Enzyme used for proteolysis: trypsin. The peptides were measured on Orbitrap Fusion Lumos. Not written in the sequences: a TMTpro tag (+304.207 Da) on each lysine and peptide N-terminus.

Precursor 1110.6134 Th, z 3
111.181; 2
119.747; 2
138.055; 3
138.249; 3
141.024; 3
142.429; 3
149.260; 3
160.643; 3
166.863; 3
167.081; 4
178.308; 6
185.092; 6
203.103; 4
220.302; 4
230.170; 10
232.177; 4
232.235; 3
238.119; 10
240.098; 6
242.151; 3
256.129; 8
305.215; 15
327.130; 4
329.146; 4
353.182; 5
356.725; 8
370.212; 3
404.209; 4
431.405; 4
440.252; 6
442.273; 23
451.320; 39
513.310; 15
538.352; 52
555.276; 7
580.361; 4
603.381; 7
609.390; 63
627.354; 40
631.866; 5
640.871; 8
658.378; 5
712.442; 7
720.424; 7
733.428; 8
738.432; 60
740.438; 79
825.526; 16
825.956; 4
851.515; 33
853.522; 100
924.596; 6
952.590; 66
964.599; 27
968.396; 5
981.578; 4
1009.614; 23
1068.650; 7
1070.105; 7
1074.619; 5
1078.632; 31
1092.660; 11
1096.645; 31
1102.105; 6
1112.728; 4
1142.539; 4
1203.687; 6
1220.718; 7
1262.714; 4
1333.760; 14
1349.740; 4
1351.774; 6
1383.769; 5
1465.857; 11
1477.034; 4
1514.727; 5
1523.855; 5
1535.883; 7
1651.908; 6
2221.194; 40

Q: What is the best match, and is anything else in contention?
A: HANLLVGSPSALADQTTEQQLLEASK
Confidence: 99%

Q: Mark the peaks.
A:
167.08,SP-H2O internal
185.09,SP internal
203.10,TT internal
238.12,PSA-H2O internal
242.15,QL internal
256.13,PSA internal
305.22,whole tag
329.15,GSPS internal
440.25,PSALA internal
442.27,b_1
451.32,y_1
513.31,b_2
538.35,y_2
555.28,PSALAD internal
609.39,y_3
627.35,b_3
631.87,b_10-H2O++
640.87,b_10++
712.44,a_4
720.42,y_4-H2O
738.43,y_4
740.44,b_4
825.53,a_5
825.96,b_14++
851.52,y_5
853.52,b_5
924.60,a_6
952.59,b_6
964.60,y_6
1009.61,b_7
1068.65,a_8
1078.63,b_8-H2O
1092.66,y_7
1096.65,b_8
1203.69,y_8-NH3
1220.72,y_8
1262.71,b_10-H2O
1333.76,b_11-H2O
1351.77,b_11
1535.88,b_13